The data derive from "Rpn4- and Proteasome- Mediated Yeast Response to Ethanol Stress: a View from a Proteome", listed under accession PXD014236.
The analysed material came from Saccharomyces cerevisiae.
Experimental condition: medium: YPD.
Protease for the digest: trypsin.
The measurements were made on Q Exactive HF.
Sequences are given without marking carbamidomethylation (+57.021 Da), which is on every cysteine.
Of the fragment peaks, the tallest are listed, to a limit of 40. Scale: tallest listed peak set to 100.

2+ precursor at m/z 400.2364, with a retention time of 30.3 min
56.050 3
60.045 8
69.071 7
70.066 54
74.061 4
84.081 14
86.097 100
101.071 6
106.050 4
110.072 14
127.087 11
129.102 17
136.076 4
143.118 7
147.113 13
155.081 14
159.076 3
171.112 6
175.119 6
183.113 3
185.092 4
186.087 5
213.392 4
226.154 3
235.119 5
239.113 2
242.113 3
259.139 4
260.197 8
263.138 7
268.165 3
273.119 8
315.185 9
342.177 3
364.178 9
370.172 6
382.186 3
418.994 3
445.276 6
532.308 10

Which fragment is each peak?
147.113 (y1 +K); 260.197 (y2 +L); 445.276 (y4 +GQ); 532.308 (y5 +S); 315.185 (y6^2 +P); 171.112 (b2 +IG); 268.165 (b3 +P); 129.102 (y1-H2O); 143.118 (a2); 127.087 (GP-CO internal); 155.081 (GP internal); 185.092 (PS internal); 186.087 (GQ internal); 242.113 (GPS internal); 273.119 (SGQ internal); 370.172 (PSGQ internal); 60.045 (immonium S); 70.066 (immonium P); 84.081 (immonium K-NH3); 86.097 (immonium L/I); 101.071 (immonium Q)

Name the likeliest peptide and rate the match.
{"IGPSGQLK": "98%"}

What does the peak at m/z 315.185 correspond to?
The ion y6^2 accounts for m/z 315.185: the last 6 residues (PSGQLK), charge 2+.

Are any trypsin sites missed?
Zero missed sites.